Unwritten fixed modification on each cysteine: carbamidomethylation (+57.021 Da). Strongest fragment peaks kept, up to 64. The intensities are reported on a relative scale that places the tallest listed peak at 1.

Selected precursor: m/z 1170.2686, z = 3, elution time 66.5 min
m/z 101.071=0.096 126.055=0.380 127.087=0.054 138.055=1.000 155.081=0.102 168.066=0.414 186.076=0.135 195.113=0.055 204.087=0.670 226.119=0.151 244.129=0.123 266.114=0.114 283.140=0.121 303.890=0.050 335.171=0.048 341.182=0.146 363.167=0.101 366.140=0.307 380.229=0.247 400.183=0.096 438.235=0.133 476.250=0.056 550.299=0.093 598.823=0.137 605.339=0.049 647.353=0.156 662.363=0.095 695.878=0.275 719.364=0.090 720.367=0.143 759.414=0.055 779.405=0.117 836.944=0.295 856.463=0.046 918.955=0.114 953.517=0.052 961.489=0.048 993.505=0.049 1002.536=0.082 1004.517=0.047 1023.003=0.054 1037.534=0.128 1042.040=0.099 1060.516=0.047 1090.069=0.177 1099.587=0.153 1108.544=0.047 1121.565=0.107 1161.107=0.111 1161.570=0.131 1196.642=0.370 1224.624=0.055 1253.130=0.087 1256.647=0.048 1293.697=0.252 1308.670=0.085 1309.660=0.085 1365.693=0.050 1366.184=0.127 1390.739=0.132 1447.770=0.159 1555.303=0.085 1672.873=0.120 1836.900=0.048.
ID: SPQSPPGKPQGPPPQGGNQPQGPPPPPGKPQGPPPQ
Conf.: high, 90%
Modified residues: none
Chemical formula: C156H238N46O47
Monoisotopic mass: 3507.7647 Da
Intensity explained: 47%
Backbone bonds with an ion: 15 of 35
From protein: Basic salivary proline-rich protein 1 (PRB1, P04280)
Position in protein: 272-307
Peak identities: immonium Q = 101.07; y2-H2O = 226.12; y2 = 244.13; int. PQG = 283.14; y3 = 341.18; int. PPGK = 380.23; b4 = 400.18; y4 = 438.24; y11++ = 550.30; y12++ = 598.82; int. PPGKPQ = 605.34; y13++ = 647.35; y14++ = 695.88; y7 = 720.37; b8 = 779.41; y17++ = 836.94; b19++ = 918.96; y10 = 1002.54; b10 = 1004.52; b21-NH3++ = 1023.00; y11 = 1099.59; b23++ = 1108.54; y12 = 1196.64; y25++ = 1224.62; y26++ = 1253.13; y13 = 1293.70; y28++ = 1365.69; y28++ iso1 = 1366.18; y14 = 1390.74; y15 = 1447.77; y32++ = 1555.30; y17 = 1672.87; b19 = 1836.90

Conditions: The specimen is from Homo sapiens. The sample: material: stimulated saliva; extract: LysC and trypsin digest; method: nano-LC C18 reversed phase, Q Exactive HF, top12 DDA HCD. Fragmented by HCD.